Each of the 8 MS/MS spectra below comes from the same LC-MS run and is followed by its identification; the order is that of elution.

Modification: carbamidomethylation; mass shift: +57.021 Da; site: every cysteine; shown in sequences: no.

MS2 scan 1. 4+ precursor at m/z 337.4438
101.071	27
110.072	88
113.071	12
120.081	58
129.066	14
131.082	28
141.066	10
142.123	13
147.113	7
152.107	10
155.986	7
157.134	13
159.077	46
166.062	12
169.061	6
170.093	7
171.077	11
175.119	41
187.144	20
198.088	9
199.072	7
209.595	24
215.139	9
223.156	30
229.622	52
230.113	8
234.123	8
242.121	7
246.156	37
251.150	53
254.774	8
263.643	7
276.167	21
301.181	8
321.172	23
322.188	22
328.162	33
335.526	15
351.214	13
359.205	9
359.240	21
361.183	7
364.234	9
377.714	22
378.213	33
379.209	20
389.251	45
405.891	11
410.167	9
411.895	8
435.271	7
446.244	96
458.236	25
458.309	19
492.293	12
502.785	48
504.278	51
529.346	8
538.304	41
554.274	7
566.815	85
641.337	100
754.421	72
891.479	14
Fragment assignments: {"y1": 175.119, "y2": 276.167, "y3": 389.251, "y4": 504.278, "y5": 641.337, "y5 2+": 321.172, "y6": 754.421, "y6 2+": 377.714, "y7": 891.479, "y7 2+": 446.244, "y8 2+": 502.785, "y8 3+": 335.526, "y9 2+": 538.304, "y9 3+": 359.205, "y10 2+": 566.815, "y10 3+": 378.213, "y11 3+": 411.895, "b2": 215.139, "a2": 187.144, "int. GA-CO": 101.071, "int. GA": 129.066, "int. TG-CO": 131.082, "int. TG-H2O": 141.066, "int. TG": 159.077, "int. LH-CO": 223.156, "int. TGA": 230.113, "int. LH": 251.150, "int. ALH": 322.188, "int. LHI": 364.234, "int. GALH": 379.209, "int. ALHI": 435.271, "Imm-H": 110.072}
Sequences that fit:
1. LTGALHIHDLTR	99%

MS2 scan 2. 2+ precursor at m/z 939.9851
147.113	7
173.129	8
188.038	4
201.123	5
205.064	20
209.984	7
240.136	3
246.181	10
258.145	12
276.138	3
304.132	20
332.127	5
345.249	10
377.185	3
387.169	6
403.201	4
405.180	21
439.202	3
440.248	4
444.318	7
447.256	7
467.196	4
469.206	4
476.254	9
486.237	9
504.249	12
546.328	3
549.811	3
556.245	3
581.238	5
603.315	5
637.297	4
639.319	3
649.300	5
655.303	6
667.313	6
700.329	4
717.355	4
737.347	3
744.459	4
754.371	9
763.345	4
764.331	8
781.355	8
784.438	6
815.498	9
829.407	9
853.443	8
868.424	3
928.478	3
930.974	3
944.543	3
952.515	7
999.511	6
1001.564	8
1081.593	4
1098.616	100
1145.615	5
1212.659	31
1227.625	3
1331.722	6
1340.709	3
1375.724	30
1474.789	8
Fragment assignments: {"y1": 147.113, "y2": 246.181, "y3": 345.249, "y4": 444.318, "y7": 744.459, "y8": 815.498, "y9": 944.543, "y10": 1001.564, "y11": 1098.616, "y11 2+": 549.811, "y12": 1212.659, "y13": 1375.724, "y14": 1474.789, "b2": 201.123, "b3": 258.145, "b4": 405.180, "b5": 504.249, "b6": 667.313, "b7": 781.355, "y11-NH3": 1081.593, "b3-H2O": 240.136, "b4-H2O": 387.169, "b5-CH4SO": 440.248, "b5-H2O": 486.237, "b6-CH4SO": 603.315, "b6-H2O": 649.300, "b7-CH4SO": 717.355, "b7-H2O": 763.345, "b7-NH3": 764.331, "a2": 173.129, "a4": 377.185, "a5": 476.254, "a6": 639.319, "precursor-H2O 2+": 930.974, "int. GM[Oxidation]": 205.064, "int. VGM[Oxidation]": 304.132, "int. VGM[Oxidation]V": 403.201, "int. GM[Oxidation]VY": 467.196, "int. PGEAN": 469.206}
Sequences that fit:
1. TVGM[Oxidation]VYNPGEANSVVVVK	99%

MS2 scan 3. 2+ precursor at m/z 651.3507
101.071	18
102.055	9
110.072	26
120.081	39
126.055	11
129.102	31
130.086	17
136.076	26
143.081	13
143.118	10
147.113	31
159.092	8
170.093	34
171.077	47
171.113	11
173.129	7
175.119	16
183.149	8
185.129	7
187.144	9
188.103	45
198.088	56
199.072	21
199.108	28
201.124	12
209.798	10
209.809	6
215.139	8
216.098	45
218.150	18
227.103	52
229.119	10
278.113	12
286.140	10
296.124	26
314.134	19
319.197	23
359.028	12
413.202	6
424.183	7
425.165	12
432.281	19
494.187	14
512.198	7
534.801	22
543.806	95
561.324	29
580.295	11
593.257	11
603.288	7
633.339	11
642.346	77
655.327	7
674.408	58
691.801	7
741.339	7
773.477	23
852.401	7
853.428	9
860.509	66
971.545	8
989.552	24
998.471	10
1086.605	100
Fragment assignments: {"y1": 147.113, "y2": 218.150, "y3": 319.197, "y4": 432.281, "y5": 561.324, "y6": 674.408, "y7": 773.477, "y8": 860.509, "y9": 989.552, "y10": 1086.605, "y10 2+": 543.806, "b2": 216.098, "y1-H2O": 129.102, "y1-NH3": 130.086, "y2-NH3": 201.124, "y9-H2O": 971.545, "y10-H2O 2+": 534.801, "b2-H2O": 198.088, "b2-NH3": 199.072, "b3-NH3": 296.124, "b4-H2O": 424.183, "b4-NH3": 425.165, "b5-NH3": 512.198, "a1": 101.071, "a2": 188.103, "precursor-H2O 2+": 642.346, "int. LT-CO": 187.144, "int. PE-CO": 199.108, "int. LT": 215.139, "int. PE": 227.103, "int. SPE": 314.134, "int. PESV": 413.202, "int. PESVLE": 655.327, "Imm-E": 102.055}
Sequences that fit:
1. QSPESVLELTAK	99%

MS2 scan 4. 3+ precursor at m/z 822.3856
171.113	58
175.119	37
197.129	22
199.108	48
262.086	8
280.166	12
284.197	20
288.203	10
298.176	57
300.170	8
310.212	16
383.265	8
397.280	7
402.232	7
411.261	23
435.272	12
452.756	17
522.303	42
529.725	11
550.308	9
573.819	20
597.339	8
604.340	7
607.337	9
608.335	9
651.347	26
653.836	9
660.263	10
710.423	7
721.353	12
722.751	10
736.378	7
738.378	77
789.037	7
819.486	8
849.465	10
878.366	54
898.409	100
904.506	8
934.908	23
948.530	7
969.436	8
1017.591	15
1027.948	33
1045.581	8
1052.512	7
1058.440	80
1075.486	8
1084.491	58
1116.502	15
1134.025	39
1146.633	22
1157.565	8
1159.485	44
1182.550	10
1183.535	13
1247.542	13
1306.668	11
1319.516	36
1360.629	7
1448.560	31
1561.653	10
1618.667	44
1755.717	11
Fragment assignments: {"y1": 175.119, "y2": 288.203, "y3": 435.272, "y4": 522.303, "y5": 651.347, "y6": 738.378, "y7": 898.409, "y8": 1058.440, "y8 2+": 529.725, "y9": 1159.485, "y10": 1319.516, "y10 2+": 660.263, "y11": 1448.560, "y12": 1561.653, "y13": 1618.667, "y14": 1755.717, "y14 2+": 878.366, "y15 2+": 934.908, "y16 2+": 1027.948, "y17 2+": 1084.491, "y18 2+": 1134.025, "y19 2+": 1182.550, "b2": 199.108, "b3": 298.176, "b4": 411.261, "b5": 597.339, "b6": 710.423, "b8": 904.506, "b8 2+": 452.756, "b9": 1017.591, "b10": 1146.633, "b10 2+": 573.819, "b11": 1306.668, "b11 2+": 653.836, "y6-NH3": 721.353, "y17-H2O 2+": 1075.486, "b3-H2O": 280.166, "a2": 171.113, "a4": 383.265, "int. PV": 197.129, "int. CT": 262.086, "int. LW": 300.170, "int. PVL": 310.212}
Sequences that fit:
1. TPVLWLHGLECTCCSESFIR	99%

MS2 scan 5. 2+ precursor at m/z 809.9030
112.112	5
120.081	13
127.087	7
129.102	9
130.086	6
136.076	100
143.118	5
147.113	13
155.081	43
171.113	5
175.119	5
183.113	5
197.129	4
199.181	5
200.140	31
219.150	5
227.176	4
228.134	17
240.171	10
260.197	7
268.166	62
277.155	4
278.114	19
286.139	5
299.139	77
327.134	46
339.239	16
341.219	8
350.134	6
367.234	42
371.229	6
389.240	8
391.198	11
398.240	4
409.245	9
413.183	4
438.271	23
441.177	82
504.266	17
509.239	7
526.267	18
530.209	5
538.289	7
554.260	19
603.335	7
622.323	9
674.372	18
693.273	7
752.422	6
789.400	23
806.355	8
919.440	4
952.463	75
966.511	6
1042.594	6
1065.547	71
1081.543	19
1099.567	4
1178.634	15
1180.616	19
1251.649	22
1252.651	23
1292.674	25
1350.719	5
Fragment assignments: {"y1": 147.113, "y2": 260.197, "y3": 389.240, "y4": 504.266, "y5": 603.335, "y6": 674.372, "y7": 789.400, "y8": 952.463, "y9": 1065.547, "y10": 1178.634, "y11": 1292.674, "b2": 327.134, "b3": 441.177, "b4": 554.260, "y1-H2O": 129.102, "y1-NH3": 130.086, "y3-H2O": 371.229, "a2": 299.139, "a3": 413.183, "a4": 526.267, "int. AV-CO": 143.118, "int. AV": 171.113, "int. II-CO": 199.181, "int. NI-CO": 200.140, "int. II": 227.176, "int. NI": 228.134, "int. IY": 277.155, "int. YN": 278.114, "int. DAV": 286.139, "int. NII": 341.219, "int. YDA": 350.134, "int. YNI": 391.198, "Imm-Y": 136.076}
Sequences that fit:
1. YYNIIYDAVDEIK	99%

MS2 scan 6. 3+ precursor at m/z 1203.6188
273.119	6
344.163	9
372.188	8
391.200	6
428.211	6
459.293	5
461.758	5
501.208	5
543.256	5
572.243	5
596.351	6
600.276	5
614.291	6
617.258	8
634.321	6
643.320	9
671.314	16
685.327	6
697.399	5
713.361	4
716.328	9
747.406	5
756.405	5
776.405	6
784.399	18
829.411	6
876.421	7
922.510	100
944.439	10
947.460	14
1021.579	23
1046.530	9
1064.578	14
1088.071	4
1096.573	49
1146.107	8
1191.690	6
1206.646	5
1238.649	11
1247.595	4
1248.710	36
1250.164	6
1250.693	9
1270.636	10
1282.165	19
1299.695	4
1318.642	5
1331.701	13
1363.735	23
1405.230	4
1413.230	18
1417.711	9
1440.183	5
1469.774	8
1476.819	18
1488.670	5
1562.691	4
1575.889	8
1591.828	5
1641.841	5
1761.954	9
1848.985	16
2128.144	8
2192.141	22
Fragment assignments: {"y4": 459.293, "y5": 596.351, "y6": 697.399, "y8": 922.510, "y8 2+": 461.758, "y9": 1021.579, "y11": 1191.690, "y12": 1248.710, "y13": 1363.735, "y14": 1476.819, "y15": 1575.889, "y17": 1761.954, "y18": 1848.985, "y21": 2192.141, "y21 2+": 1096.573, "y22 2+": 1146.107, "y24 2+": 1238.649, "y25 2+": 1282.165, "y26 2+": 1331.701, "y27 2+": 1413.230, "y28 2+": 1469.774, "b5": 428.211, "b7": 671.314, "b8": 784.399, "b9": 947.460, "b10": 1046.530, "b13": 1318.642, "b14": 1417.711, "y21-CH4SO": 2128.144, "y21-CH4SO 2+": 1064.578, "y24-CH4SO 2+": 1206.646, "y25-CH4SO 2+": 1250.164, "y26-CH4SO 2+": 1299.695, "a7": 643.320, "a8": 756.405, "int. SGQ": 273.119, "int. VPM[Oxidation]": 344.163, "int. VSGQ": 372.188, "int. PM[Oxidation]VSGE": 617.258}
Sequences that fit:
1. AVAADGWLYVSGQVPM[Oxidation]VSGEVIDGGIVPQTHQAIK	99%

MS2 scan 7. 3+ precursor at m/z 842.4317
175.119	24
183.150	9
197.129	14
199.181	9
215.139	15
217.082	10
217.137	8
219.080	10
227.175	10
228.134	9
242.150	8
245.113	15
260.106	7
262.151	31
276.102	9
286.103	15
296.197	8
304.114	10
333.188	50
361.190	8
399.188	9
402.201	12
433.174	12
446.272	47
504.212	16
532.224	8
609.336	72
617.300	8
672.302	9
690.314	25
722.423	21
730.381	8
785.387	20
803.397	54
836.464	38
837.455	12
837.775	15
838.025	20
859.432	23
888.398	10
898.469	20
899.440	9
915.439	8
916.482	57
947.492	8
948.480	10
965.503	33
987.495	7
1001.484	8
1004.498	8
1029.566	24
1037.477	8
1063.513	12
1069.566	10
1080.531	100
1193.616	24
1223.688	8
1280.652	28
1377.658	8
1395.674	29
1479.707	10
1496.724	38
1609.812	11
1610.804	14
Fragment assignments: {"y1": 175.119, "y2": 262.151, "y3": 333.188, "y4": 446.272, "y5": 609.336, "y6": 722.423, "y7": 836.464, "y8": 965.503, "y9": 1080.531, "y10": 1193.616, "y11": 1280.652, "y12": 1395.674, "y13": 1496.724, "y14": 1609.812, "b2": 219.080, "b3": 276.102, "b5": 504.212, "b7": 690.314, "b8": 803.397, "b9": 916.482, "b10": 1029.566, "y8-H2O": 947.492, "y8-NH3": 948.480, "y9-NH3": 1063.513, "y12-H2O": 1377.658, "y13-NH3": 1479.707, "b7-H2O": 672.302, "b8-H2O": 785.387, "b9-H2O": 898.469, "int. IT-H2O": 197.129, "int. LI-CO": 199.181, "int. IT": 215.139, "int. TD": 217.082, "int. LI": 227.175, "int. NL": 228.134, "int. TDS-H2O": 286.103, "int. TDS": 304.114, "int. M[Oxidation]GLD": 433.174, "y14 13C": 1610.804}
Sequences that fit:
1. AM[Oxidation]GLDSVLIITDSLDENLYLASR	99%

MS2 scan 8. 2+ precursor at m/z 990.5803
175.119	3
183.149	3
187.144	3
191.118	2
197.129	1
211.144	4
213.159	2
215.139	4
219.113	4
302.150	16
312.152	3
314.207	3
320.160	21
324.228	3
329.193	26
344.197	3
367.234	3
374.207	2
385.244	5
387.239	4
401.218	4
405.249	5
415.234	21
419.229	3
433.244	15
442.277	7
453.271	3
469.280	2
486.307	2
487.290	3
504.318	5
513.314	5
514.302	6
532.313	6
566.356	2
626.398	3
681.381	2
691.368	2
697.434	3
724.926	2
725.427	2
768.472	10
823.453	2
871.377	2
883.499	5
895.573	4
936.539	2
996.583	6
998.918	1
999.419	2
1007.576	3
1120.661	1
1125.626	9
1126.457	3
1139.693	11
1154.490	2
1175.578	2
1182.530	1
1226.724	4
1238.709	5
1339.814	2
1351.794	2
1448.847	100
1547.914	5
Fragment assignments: {"y1": 175.119, "y3": 329.193, "y4": 442.277, "y5": 513.314, "y6": 626.398, "y7": 697.434, "y8": 768.472, "y9": 883.499, "y10": 996.583, "y11": 1125.626, "y12": 1238.709, "y13": 1351.794, "y14": 1448.847, "y14 2+": 724.926, "y15": 1547.914, "b2": 219.113, "b3": 320.160, "b4": 433.244, "b5": 532.313, "b3-H2O": 302.150, "b4-H2O": 415.234, "b5-H2O": 514.302, "a2": 191.118, "a4": 405.249, "a5": 504.318, "int. PL-CO": 183.149, "int. TL-CO": 187.144, "int. VP": 197.129, "int. PL": 211.144, "int. LV": 213.159, "int. TL": 215.139, "int. TLV": 314.207, "int. PLL": 324.228, "int. PLLE": 453.271, "int. PLLEL": 566.356, "int. PLLELD": 681.381, "y14 2+ 13C": 725.427}
Sequences that fit:
1. AFTLVPLLELDAALAIPGR	99%

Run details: This sample is of Cupriavidus necator H16 origin. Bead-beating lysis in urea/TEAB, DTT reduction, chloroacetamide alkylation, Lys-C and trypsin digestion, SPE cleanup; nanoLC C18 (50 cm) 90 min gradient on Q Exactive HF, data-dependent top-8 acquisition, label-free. Recorded for this sample: strain: H16 (DSM 428); genome: GCA_000009285.2; material: whole cells; setting: chemostat steady state; medium: minimal medium, ammonium limitation (fructose carbon source); dilution rate: 0.20 per hour. The protease used was trypsin. How were the spectra acquired? On Q Exactive HF, using HCD.